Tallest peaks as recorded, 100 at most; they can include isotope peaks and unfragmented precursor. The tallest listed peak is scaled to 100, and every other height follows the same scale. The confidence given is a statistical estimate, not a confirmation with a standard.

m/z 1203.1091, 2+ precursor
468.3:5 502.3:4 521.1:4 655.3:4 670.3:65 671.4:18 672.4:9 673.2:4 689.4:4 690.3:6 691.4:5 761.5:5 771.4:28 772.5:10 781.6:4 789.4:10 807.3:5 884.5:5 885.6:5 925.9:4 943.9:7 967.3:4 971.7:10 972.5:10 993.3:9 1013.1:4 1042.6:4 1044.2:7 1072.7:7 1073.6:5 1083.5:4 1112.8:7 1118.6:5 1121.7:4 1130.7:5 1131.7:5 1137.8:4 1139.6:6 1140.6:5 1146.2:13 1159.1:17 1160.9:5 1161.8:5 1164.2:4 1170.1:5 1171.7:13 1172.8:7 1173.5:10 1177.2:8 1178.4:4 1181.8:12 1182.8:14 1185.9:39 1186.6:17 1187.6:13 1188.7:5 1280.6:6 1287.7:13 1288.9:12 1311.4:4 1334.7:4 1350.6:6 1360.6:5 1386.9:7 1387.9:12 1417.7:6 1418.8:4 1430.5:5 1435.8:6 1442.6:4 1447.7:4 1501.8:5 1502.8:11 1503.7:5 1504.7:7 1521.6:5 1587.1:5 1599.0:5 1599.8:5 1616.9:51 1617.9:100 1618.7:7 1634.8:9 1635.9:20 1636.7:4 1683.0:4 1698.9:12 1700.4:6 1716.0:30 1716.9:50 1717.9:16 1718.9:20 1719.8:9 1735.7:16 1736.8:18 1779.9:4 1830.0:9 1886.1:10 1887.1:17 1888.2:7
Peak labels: no assignments
Best hit: unknown
Neutral mass: 2404.204 Da

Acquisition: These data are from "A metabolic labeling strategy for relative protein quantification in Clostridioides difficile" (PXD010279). The sample was prepared from Clostridioides difficile 630. The study establishes 15N metabolic labeling for relative protein quantification in Clostridioides difficile 630Δerm. Cytosolic proteomes of cells grown in complex medium (BHI) and two minimal media (CDMM, CDCM), harvested in late exponential and early stationary phase in biological triplicates, were spiked with a 15N-labelled heavy standard and compared with label-free quantification (NSAF, LFQ). Sample conditions: strain: 630Δerm; material: cells; extract: cytosolic protein fraction; medium: brain heart infusion (BHI) complex medium; time: early stationary phase; internal standard: 15N-labelled cells grown on 15N-CDCM. The enzyme used for digestion was trypsin. Data were collected with CID fragmentation on LTQ Orbitrap Velos. Fragment m/z values are accurate only to about 0.5.